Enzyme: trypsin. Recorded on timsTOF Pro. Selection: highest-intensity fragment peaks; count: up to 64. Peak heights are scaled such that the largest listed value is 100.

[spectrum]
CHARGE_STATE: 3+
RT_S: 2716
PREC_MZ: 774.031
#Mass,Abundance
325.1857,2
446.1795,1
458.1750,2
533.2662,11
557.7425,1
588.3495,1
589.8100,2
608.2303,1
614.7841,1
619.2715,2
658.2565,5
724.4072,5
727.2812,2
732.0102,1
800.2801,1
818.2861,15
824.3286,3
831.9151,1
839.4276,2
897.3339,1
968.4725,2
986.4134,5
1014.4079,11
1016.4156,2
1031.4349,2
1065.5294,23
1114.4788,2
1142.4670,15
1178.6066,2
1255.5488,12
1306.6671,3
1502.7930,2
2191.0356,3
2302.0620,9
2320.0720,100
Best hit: ERC[Carbamidomethyl]PDC[Carbamidomethyl]PVQLPEDHEAVLR, probability 0.99
Modifications: carbamidomethylation on C3 and carbamidomethylation on C6
Molecular formula: C96H154N30O33S2
Bond coverage: 11 of 18
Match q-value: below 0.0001
Residues whose order the peaks leave open: R2-C3, P4-D5, H14-R19
Matched peaks: 325.19 (PVQ internal), 446.18 (b3), 458.18 (b7^2+), 533.27 (y9^2+), 589.81 (y10^2+), 608.23 (PEDHE internal), 619.27 (b10-18^2+), 658.26 (b5), 724.41 (y6), 800.28 (b6-18), 818.29 (b6), 831.92 (y14^2+), 839.43 (y7), 897.33 (b7-18), 968.47 (y8), 986.41 (a8), 1014.41 (b8), 1065.53 (y9), 1114.48 (a9), 1142.47 (b9), 1178.61 (y10), 1255.55 (b10), 1306.67 (y11), 1502.79 (y13), 2191.04 (y18), 2320.07 (prec)